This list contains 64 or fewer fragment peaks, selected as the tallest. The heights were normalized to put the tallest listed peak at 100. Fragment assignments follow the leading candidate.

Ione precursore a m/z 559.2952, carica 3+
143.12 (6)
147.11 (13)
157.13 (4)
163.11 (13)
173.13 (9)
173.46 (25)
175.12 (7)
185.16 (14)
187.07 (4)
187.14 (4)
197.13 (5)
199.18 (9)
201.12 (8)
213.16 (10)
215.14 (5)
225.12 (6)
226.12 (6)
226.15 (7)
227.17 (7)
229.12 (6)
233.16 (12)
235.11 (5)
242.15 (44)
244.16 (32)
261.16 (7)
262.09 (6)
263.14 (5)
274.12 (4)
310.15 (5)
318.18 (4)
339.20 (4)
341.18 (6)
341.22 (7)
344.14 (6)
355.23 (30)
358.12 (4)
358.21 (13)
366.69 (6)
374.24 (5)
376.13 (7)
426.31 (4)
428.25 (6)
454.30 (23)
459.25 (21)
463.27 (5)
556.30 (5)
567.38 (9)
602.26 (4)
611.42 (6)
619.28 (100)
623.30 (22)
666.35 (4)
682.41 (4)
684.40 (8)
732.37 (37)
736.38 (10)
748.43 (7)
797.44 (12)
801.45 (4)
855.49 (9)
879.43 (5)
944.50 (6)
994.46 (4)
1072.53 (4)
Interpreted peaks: {"147.11": "y1 +K", "244.16": "y2 +P", "358.21": "y3 +N", "459.25": "y4 +T", "619.28": "y5 +C[Carbamidomethyl]", "310.15": "y5^2", "732.37": "y6 +I", "366.69": "y6^2", "879.43": "y7 +F", "994.46": "y8 +D", "242.15": "b2 +IQ", "355.23": "b3 +I", "454.30": "b4 +V", "567.38": "b5 +L", "682.41": "b6 +D", "797.44": "b7 +D", "944.50": "b8 +F", "226.15": "y2-H2O", "341.18": "y3-NH3", "602.26": "y5-NH3", "225.12": "b2-NH3", "426.31": "a4", "185.16": "int. IV-CO", "201.12": "int. LD-CO", "213.16": "int. IV", "229.12": "int. LD", "233.16": "int. FI-CO", "261.16": "int. FI", "262.09": "int. C[Carbamidomethyl]T", "274.12": "int. IC[Carbamidomethyl]", "341.22": "int. QIV", "344.14": "int. LDD", "358.12": "int. C[Carbamidomethyl]TN-H2O", "376.13": "int. C[Carbamidomethyl]TN"}
Top hit: IQIVLDDFIC[Carbamidomethyl]TNPK [confident, 99%]
Mods: carbamidomethylation on C10 | Chemical formula: C75H122N18O23S | Monoisotopic mass: 1674.8651 Da | Error: -0.8 ppm | Explained intensity: 69% | Backbone bonds with an ion: 12 of 13 | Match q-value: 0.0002 | Precursor neutral mass: 1674.864 Da | Order not shown by the fragments: I1-Q2

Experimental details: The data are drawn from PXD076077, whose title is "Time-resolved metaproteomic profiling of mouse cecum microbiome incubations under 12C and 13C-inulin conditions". enzyme=trypsin. Instrument used: Orbitrap Fusion. Fragmentation used: HCD.